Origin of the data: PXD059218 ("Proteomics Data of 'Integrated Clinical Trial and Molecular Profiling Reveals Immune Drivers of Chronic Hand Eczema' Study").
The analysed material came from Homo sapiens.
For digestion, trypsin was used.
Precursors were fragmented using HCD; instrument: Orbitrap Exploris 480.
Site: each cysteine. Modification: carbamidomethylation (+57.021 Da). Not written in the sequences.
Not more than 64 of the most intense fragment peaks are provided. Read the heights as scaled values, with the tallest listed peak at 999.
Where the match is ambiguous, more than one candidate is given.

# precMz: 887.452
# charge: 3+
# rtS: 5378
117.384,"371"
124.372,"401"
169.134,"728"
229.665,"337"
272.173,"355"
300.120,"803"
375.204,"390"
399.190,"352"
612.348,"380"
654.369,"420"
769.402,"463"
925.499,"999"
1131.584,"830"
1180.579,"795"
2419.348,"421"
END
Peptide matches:
* SDPVPFQIINNYFSIGVDASIAHR [0.60]
Neutral mass: 2659.334 Da
Interpreted peaks:
300.120 → b3
399.190 → b4
654.369 → y6
769.402 → y7
925.499 → y9
1131.584 → y20^2